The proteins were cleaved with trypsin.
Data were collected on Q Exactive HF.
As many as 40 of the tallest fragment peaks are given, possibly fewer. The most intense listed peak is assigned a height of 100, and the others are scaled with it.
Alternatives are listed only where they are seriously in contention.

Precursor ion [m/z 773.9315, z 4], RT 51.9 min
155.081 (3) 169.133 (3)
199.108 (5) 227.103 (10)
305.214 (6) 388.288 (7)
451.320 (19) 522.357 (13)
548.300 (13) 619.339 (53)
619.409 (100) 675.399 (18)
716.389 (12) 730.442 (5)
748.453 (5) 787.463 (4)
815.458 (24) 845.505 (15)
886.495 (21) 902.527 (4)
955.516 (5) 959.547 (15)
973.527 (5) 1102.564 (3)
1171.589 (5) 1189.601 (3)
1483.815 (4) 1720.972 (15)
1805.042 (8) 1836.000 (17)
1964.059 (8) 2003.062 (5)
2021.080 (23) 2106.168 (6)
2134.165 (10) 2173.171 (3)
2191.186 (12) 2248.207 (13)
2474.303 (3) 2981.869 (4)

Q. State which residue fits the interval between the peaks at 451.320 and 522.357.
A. Gap of 71.037 observed, consistent with residue mass 71.037 for alanine (A).

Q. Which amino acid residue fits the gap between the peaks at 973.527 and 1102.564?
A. The two peaks differ by 129.037; this matches glutamate (E), residue mass 129.043.

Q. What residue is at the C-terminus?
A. Lysine, i.e. K.

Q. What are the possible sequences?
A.
  [TMTpro]-NEAPVASESVK[TMTpro]N[Deamidated]QGLGGPEPAK[TMTpro], 0.90
  [TMTpro]-NEAPVASESVK[TMTpro]NQ[Deamidated]GLGGPEPAK[TMTpro], 0.05

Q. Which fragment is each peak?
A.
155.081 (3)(int. GP) 169.133 (3)(unknown)
199.108 (5)(int. PE-CO) 227.103 (10)(int. PE)
305.214 (6)(cleaved tag) 388.288 (7)(unknown)
451.320 (19)(y1) 522.357 (13)(y2)
548.300 (13)(b2) 619.339 (53)(b3)
619.409 (100)(y3) 675.399 (18)(unknown)
716.389 (12)(b4) 730.442 (5)(y4-H2O)
748.453 (5)(y4) 787.463 (4)(a5)
815.458 (24)(b5) 845.505 (15)(y5)
886.495 (21)(b6) 902.527 (4)(y6)
955.516 (5)(b7-H2O) 959.547 (15)(y7)
973.527 (5)(b7) 1102.564 (3)(b8)
1171.589 (5)(b9-H2O) 1189.601 (3)(b9)
1483.815 (4)(unknown) 1720.972 (15)(b11)
1805.042 (8)(y12) 1836.000 (17)(b12)
1964.059 (8)(b13) 2003.062 (5)(b14-H2O)
2021.080 (23)(b14) 2106.168 (6)(a15)
2134.165 (10)(b15) 2173.171 (3)(b16-H2O)
2191.186 (12)(b16) 2248.207 (13)(b17)
2474.303 (3)(b19) 2981.869 (4)(unknown)

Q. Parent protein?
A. Microtubule-associated protein 6 (Map6, Q63560), residues 802 to 823.

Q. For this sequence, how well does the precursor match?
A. We calculate m/z 773.9316, so the error is -0.1 ppm.